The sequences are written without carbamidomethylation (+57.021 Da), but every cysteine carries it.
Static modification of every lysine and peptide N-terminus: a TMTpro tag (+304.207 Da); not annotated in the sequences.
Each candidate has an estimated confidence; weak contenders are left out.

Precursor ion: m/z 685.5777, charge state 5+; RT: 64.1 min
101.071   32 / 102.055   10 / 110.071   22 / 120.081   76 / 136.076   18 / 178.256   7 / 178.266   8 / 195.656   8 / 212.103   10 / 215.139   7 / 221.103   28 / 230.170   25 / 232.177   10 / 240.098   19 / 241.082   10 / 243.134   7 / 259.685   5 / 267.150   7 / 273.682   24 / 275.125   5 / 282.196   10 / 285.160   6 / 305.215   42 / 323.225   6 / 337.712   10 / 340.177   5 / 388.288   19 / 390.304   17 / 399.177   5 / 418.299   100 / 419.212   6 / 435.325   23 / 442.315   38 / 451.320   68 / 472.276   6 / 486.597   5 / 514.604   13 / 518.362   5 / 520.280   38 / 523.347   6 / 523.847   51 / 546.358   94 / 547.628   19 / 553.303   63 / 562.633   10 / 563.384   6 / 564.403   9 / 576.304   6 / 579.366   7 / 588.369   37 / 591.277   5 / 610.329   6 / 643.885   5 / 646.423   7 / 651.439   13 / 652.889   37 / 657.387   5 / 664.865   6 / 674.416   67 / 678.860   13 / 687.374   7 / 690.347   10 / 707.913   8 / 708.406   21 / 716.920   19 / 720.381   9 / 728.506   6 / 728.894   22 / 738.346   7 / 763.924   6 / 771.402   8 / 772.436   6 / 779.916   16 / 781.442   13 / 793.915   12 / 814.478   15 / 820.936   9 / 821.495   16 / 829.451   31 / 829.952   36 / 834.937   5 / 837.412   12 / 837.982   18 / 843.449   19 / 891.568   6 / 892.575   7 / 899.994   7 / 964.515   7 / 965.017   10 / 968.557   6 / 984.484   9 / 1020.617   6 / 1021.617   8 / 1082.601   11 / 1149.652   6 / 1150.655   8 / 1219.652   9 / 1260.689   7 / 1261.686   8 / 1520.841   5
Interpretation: LQQFFNHHM(ox)FVLEQEEYKK
Probability: 90%
Lower-ranked matches: none
Modifications: oxidation on M9; Elemental formula: C140[13C]21H242N32[15N]6O41S; Mass error: +7.4 ppm; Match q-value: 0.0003; Observed mass: 3422.852 Da
Peak identities:
imm(Q) 101.07
imm(E) 102.06
imm(H) 110.07
imm(F) 120.08
imm(Y) 136.08
int LE-CO 215.14
int LE 243.13
int HH 275.13
whole tag 305.22
a1 390.30
int FNH 399.18
b1 418.30
y2^2+ 442.32
y1 451.32
a2 518.36
y3^2+ 523.85
b2 546.36
y4-H2O^2+ 579.37
y4^2+ 588.37
b7^2+ 610.33
y5-H2O^2+ 643.89
a3 646.42
y5^2+ 652.89
b3-NH3 657.39
b3 674.42
b8^2+ 678.86
y6-H2O^2+ 707.91
y6-NH3^2+ 708.41
y6^2+ 716.92
y7-H2O^2+ 772.44
y7^2+ 781.44
y8^2+ 837.98
b5 968.56
b6 1082.60
b7 1219.65

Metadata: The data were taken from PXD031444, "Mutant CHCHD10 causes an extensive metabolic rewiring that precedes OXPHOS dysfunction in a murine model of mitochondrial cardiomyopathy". Sample origin: Mus musculus. Sample details: material: heart. Digestion: trypsin. Acquisition details: instrument Orbitrap Fusion Lumos, fragmentation HCD.